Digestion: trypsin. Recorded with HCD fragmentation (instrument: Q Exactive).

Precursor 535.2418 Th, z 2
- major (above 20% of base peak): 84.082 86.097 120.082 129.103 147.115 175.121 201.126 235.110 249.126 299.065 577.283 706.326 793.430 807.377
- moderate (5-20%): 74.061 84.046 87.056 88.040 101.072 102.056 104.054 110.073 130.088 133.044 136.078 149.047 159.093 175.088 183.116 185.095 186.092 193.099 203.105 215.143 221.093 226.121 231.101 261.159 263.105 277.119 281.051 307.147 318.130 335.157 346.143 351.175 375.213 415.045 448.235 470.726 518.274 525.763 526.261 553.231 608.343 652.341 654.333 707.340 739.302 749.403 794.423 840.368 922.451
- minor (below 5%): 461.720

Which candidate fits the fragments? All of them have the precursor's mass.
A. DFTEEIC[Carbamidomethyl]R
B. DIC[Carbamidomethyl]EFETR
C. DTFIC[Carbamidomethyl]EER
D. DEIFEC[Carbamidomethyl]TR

The answer is A, DFTEEIC[Carbamidomethyl]R.

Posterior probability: 99%
Explained peaks:
  74.061 T immonium
  84.046 E-H2O immonium
  86.097 L/I immonium
  88.040 a1
  102.056 E immonium
  120.082 F immonium
  133.044 C(cam) immonium
  175.121 y1
  203.105 internal TE-CO
  231.101 internal TE
  235.110 a2
  249.126 internal FT
  263.105 b2
  318.130 y2-NH3
  335.157 y2
  346.143 b3-H2O
  448.235 y3
  577.283 y4
  706.326 y5
  807.377 y6